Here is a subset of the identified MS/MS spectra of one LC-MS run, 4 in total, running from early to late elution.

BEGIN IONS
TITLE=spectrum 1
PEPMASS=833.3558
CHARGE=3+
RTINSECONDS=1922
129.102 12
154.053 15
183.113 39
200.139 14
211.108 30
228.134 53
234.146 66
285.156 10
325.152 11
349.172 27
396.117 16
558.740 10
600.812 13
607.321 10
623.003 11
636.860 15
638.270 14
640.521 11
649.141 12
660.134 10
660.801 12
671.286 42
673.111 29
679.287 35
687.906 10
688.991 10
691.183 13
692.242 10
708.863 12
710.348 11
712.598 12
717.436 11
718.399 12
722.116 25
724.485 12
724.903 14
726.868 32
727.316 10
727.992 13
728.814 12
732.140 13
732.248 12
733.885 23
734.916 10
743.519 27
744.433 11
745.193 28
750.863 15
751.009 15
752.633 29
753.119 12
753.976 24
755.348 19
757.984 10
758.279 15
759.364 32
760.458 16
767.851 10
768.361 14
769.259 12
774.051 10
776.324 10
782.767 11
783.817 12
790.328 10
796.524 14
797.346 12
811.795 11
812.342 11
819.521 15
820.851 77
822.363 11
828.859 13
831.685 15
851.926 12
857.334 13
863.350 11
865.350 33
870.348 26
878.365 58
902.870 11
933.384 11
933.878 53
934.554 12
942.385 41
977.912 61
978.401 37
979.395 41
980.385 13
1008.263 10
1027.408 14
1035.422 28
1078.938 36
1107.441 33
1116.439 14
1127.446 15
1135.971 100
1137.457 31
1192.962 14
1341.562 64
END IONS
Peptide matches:
  LNGGSDAQDGNQPQHNGESNEDSK - high, 99%
Ions assigned: 129.102: y1-H2O; 200.139: a2; 211.108: b2-NH3; 228.134: b2; 234.146: y2; 285.156: b3; 325.152: b4-NH3; 349.172: y3; 558.740: y10²⁺; 671.286: y12²⁺; 679.287: y6; 783.817: y14-NH3²⁺; 790.328: y7-H2O; 812.342: y15-NH3²⁺; 820.851: y15²⁺; 865.350: y8; 878.365: y16²⁺; 933.384: y17-H2O²⁺; 933.878: y17-NH3²⁺; 942.385: y17²⁺; 977.912: y18²⁺; 979.395: y9; 1035.422: y19²⁺; 1078.938: y20²⁺; 1107.441: y21²⁺; 1116.439: y10; 1127.446: y22-NH3²⁺; 1135.971: y22²⁺; 1192.962: y23²⁺; 1341.562: y12

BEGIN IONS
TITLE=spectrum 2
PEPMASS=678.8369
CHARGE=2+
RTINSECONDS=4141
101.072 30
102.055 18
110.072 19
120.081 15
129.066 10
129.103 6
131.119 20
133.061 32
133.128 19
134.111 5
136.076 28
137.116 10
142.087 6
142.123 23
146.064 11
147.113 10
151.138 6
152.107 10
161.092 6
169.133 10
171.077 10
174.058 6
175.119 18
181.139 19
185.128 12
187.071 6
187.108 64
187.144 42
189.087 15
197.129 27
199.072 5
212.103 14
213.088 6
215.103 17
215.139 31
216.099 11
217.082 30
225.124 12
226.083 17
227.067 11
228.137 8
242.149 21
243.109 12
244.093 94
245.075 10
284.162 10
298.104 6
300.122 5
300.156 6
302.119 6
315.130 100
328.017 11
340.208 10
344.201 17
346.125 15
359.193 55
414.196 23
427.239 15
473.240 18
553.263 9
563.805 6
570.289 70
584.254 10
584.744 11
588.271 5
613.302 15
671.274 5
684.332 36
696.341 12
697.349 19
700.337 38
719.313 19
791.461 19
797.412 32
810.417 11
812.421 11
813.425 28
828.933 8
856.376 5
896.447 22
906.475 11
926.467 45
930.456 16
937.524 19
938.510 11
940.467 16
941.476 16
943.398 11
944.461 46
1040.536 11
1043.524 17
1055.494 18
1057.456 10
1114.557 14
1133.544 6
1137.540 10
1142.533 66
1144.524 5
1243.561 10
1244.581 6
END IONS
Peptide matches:
  LTSEELNPNPDK - high, 99%
Ions assigned: 102.055: immonium E; 129.103: y1-H2O; 147.113: y1; 187.144: a2; 197.129: b2-H2O; 215.139: b2; 284.162: b3-H2O; 346.125: int SEE; 359.193: y3; 473.240: y4; 553.263: y5-NH3; 570.289: y5; 684.332: y6; 797.412: y7; 926.467: y8; 1055.494: y9; 1142.533: y10

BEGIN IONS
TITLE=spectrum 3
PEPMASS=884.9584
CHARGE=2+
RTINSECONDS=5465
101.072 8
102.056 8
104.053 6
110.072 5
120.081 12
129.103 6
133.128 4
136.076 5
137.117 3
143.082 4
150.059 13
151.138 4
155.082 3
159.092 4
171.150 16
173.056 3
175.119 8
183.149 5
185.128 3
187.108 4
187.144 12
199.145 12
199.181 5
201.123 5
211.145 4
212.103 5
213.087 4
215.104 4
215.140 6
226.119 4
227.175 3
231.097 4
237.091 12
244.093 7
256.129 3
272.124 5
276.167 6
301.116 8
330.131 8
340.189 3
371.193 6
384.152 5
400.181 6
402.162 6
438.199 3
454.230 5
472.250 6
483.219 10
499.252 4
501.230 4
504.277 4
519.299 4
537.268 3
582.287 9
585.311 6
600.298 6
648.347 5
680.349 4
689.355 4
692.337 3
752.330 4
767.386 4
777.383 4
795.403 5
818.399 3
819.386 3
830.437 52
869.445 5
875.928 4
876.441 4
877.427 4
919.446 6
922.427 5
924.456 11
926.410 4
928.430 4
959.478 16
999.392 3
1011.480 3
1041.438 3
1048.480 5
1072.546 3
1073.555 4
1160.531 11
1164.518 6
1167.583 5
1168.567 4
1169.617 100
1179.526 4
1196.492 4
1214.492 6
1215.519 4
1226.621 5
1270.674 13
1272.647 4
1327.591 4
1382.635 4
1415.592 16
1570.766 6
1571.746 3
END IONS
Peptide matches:
  VVGDQTPIEPQTSIER - high, 99%
Ions assigned: 101.072: immonium Q; 102.056: immonium E; 171.150: a2; 175.119: y1; 199.145: b2; 272.124: int VGD; 301.116: int GDQ; 340.189: int PIE; 371.193: b4; 400.181: int VGDQ; 402.162: int GDQT; 499.252: b5; 504.277: y4; 582.287: b6-H2O; 585.311: y10²⁺; 600.298: b6; 777.383: y14-NH3²⁺; 830.437: y7; 876.441: precursor-NH3²⁺; 959.478: y8; 1169.617: y10; 1270.674: y11; 1570.766: y14

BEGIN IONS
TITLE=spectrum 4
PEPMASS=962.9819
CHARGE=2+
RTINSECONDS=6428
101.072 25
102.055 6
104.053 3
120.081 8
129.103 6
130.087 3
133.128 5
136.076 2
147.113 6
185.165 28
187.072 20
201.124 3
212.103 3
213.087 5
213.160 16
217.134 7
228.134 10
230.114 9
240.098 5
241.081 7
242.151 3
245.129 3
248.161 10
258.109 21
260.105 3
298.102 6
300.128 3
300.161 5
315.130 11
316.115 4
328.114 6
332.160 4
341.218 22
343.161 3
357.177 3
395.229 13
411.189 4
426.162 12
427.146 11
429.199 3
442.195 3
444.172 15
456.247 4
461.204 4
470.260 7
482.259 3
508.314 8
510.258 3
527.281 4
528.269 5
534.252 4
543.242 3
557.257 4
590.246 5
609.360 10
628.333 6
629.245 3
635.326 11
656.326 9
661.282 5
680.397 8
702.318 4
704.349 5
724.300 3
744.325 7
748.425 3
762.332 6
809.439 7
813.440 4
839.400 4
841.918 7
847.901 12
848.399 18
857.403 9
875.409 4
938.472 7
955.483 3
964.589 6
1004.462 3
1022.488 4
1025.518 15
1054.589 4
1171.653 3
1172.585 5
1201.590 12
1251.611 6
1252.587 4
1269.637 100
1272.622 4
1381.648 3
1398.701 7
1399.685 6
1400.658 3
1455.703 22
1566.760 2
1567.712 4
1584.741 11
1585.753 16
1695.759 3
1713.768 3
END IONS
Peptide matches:
  LVQEGEPFSEEATLFTK - high, 99%
Ions assigned: 101.072: immonium Q; 102.055: immonium E; 120.081: immonium F; 129.103: y1-H2O; 130.087: y1-NH3; 147.113: y1; 185.165: a2; 187.072: int EG; 213.160: b2; 217.134: int PF-CO; 228.134: int VQ; 230.114: int QE-CO; 240.098: int QE-H2O; 245.129: int PF; 248.161: y2; 258.109: int QE; 298.102: int EGE-H2O; 315.130: int QEG; 316.115: int EGE; 332.160: int PFS; 341.218: b3; 357.177: int VQE; 395.229: y3; 444.172: int QEGE; 461.204: int EPFS; 470.260: b4; 508.314: y4; 510.258: b5-NH3; 527.281: b5; 590.246: int PFSEE; 609.360: y5; 628.333: a6; 635.326: y11²⁺; 656.326: b6; 661.282: int PFSEEA; 680.397: y6; 809.439: y7; 847.901: y15-H2O²⁺; 848.399: y15-NH3²⁺; 1025.518: y9; 1172.585: y10; 1269.637: y11; 1381.648: y12-NH3; 1455.703: y13; 1567.712: y14-NH3; 1584.741: y14; 1585.753: y14 iso1; 1695.759: y15-NH3

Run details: The origin of the sample is Homo sapiens. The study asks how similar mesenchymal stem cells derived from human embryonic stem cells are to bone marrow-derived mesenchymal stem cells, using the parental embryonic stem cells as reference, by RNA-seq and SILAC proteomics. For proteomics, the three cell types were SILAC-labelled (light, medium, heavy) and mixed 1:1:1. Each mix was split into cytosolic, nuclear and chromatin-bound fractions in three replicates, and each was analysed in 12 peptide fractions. Experimental condition: material: cultured cells; method: SILAC triplex (light, medium, heavy), Q Exactive HCD DDA; mixed cell types: embryonic stem cells, embryonic stem cell-derived MSC, bone marrow-derived MSC; extract: nuclear protein fraction; fraction: 1. Fragmentation was carried out by HCD.